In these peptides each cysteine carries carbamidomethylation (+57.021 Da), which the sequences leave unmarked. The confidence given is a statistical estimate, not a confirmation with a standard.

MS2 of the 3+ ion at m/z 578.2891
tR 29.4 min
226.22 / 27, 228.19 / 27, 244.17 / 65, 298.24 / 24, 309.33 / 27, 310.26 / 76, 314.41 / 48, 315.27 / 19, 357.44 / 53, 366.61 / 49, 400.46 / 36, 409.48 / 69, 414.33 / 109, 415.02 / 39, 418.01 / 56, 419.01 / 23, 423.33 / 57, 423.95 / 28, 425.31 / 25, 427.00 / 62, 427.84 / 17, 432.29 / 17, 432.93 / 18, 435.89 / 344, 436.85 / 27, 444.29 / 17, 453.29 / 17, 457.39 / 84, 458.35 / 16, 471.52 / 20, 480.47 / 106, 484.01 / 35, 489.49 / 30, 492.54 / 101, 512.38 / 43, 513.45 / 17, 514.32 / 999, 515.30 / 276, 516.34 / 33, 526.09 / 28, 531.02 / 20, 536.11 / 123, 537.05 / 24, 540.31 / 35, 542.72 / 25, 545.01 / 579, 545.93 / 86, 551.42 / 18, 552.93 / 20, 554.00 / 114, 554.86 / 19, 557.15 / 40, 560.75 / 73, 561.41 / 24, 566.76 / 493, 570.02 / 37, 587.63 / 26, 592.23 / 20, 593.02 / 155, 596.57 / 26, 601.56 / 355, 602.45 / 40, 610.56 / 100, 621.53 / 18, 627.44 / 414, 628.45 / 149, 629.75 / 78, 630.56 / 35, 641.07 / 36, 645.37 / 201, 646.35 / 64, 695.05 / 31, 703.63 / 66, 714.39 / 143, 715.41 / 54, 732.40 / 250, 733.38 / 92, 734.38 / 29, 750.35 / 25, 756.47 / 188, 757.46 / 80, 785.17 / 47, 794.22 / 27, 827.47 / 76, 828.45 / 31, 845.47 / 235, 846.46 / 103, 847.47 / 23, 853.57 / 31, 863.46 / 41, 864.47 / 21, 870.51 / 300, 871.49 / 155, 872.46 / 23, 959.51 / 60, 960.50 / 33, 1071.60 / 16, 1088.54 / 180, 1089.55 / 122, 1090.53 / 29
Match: EGEHPLSINELGFYK, probability 99%
Mass error: -0.8 ppm
Backbone bonds with an ion: 9 of 14
Organism: Eubacterium limosum
Precursor neutral mass: 1731.845 Da
Residues the ladder does not order: E1-H4, P5-L6, Y14-K15
Fragment ions: 310.26: y2, 435.89: y7^2, 457.39: y3, 458.35: y3 iso1, 480.47: b9-H2O^2, 492.54: y8^2, 514.32: y4, 515.30: y4 iso1, 536.11: y9^2, 545.01: b10-H2O^2, 554.00: b10^2, 601.56: b11-H2O^2, 610.56: b11^2, 627.44: y5, 628.45: y5 iso1, 641.07: y11^2, 645.37: b6-H2O, 646.35: b6-H2O iso1, 732.40: b7-H2O, 733.38: b7-H2O iso1, 750.35: b7, 756.47: y6, 757.46: y6 iso1, 845.47: b8-H2O, 846.46: b8-H2O iso1, 863.46: b8, 864.47: b8 iso1, 870.51: y7, 871.49: y7 iso1, 1088.54: b10-H2O, 1089.55: b10-H2O iso1

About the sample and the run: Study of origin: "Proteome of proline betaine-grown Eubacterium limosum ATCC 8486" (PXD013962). Organism(s): Eubacterium limosum. Conditions of this sample: strain: ATCC 8486; material: cells; medium: defined medium with 50 mM proline betaine; treatment: growth substrate proline betaine. The protease here was trypsin. Analysis was carried out on Orbitrap Fusion. MS2 resolution: low (0.5 m/z tolerance).